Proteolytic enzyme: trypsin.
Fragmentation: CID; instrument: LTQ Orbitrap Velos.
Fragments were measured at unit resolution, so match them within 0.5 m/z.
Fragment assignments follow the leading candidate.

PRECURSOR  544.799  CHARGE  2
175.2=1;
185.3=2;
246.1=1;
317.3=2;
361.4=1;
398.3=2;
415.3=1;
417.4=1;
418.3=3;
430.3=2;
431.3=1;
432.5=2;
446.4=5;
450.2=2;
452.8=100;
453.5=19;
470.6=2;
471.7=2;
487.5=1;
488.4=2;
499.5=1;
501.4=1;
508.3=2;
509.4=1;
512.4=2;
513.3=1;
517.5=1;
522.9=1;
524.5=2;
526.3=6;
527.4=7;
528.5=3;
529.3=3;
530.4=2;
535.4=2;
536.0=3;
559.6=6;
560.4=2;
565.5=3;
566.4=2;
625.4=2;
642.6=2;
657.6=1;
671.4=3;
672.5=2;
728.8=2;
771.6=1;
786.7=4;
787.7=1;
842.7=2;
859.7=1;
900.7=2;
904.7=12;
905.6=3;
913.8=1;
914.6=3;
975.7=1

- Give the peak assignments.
  185.3	b2
418.3	y3
452.8	y7 2+
524.5	b5
536.0	prec-H2O 2+
565.5	y4
566.4	y4 13C
671.4	b6
672.5	b6 13C
728.8	b7
904.7	y7
905.6	y7 13C
914.6	b8

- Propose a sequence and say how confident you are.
  IAPELFGWR
Estimated confidence: high, 85%
Not ruled out: other - very low, 15%